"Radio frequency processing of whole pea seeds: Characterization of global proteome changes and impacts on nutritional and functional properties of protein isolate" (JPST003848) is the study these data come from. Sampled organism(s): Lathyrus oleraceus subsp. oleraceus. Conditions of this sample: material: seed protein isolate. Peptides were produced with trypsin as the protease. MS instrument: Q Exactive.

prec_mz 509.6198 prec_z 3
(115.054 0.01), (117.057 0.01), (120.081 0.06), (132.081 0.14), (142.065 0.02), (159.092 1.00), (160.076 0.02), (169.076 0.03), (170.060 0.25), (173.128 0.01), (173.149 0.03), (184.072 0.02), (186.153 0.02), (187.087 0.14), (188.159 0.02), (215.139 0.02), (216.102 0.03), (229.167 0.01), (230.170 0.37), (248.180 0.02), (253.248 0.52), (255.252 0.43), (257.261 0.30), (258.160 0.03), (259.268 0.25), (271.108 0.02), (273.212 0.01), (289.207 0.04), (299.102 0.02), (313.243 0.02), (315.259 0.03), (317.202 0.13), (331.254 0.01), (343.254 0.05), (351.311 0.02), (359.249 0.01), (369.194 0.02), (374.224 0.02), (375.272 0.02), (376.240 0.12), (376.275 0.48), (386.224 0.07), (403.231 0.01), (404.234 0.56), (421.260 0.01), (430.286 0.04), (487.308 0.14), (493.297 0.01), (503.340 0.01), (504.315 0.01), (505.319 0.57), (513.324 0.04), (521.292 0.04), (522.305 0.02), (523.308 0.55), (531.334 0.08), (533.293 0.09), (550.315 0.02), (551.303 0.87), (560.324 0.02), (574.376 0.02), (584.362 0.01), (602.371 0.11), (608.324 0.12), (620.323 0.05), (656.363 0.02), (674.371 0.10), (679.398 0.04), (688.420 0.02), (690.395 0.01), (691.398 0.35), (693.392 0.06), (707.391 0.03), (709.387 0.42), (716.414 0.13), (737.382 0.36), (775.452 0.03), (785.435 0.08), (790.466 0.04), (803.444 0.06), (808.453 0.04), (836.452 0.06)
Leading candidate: (tmt)-SSFWVWEK(tmt)
Match probability: 0.99
Chemical formula: C69[13C]8H109N13[15N]2O17; Theoretical neutral mass: 1525.8335 Da; Bond coverage: 7 of 7; Organism: Pisum sativum; Order not shown by the fragments: none
Annotation:
120.081  imm. F
159.092  imm. W
230.170  intact tag
289.207  a1
317.202  b1
359.249  y1-NH3
376.240  a2
376.275  y1
386.224  b2-H2O
404.234  b2
487.308  y2-H2O
505.319  y2
523.308  a3
533.293  b3-H2O
551.303  b3
674.371  y3-NH3
691.398  y3
709.387  a4
737.382  b4
790.466  y4
808.453  a5
836.452  b5